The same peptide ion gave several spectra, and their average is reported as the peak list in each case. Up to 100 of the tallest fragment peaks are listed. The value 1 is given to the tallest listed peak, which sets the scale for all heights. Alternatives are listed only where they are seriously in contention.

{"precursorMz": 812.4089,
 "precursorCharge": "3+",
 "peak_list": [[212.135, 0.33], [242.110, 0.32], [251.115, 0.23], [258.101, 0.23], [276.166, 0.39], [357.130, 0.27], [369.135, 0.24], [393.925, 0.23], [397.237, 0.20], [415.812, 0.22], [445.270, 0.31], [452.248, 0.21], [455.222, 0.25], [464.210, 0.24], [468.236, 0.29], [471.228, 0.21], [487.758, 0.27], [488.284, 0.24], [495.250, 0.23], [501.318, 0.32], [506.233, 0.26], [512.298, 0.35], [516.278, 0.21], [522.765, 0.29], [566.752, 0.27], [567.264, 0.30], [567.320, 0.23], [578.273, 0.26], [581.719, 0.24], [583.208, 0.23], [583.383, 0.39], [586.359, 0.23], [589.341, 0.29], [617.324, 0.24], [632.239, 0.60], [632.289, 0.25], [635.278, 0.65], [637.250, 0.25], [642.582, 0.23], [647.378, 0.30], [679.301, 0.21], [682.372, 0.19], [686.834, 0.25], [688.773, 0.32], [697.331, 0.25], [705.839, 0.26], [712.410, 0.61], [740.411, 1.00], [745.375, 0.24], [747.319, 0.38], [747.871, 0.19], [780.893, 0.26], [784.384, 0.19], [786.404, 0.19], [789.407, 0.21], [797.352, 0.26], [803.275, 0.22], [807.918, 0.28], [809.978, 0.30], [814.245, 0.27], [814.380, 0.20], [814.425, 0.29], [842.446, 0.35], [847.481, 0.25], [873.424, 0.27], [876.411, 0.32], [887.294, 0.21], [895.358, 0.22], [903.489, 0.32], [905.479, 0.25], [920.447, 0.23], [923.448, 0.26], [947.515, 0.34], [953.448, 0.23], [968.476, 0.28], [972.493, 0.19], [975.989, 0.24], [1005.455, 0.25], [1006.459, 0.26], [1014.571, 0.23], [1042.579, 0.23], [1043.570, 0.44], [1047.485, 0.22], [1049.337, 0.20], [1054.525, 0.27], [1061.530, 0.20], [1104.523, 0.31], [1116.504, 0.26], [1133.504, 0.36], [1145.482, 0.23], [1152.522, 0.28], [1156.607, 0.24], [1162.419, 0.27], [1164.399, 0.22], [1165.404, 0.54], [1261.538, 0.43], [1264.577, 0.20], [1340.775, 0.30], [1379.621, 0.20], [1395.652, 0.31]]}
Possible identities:
- VAVLEVEYASLQQELQEMEAR, confident
Elemental formula: C105H171N27O37S | Theoretical neutral mass: 2434.2050 Da | Cleavages seen: 10 of 20
Fragment ions: y(4) = 506.23; y(5) = 635.28; y(7) = 876.41; y(8) = 1005.46; y(9) = 1133.50; y(9) 2+ = 567.26; y(10) = 1261.54; b(5) = 512.30; b(7) = 740.41; b(8) = 903.49; b(10) = 1061.53; y(9)-NH3 = 1116.50; y(11)-NH3 2+ = 679.30; y(16)-H2O 2+ = 953.45; b(10)-H2O = 1043.57; b(11)-H2O = 1156.61; a(7) = 712.41; y(8) isotope = 1006.46

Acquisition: In terms of species, the sample is from Zea mays. Fragmentation | CID.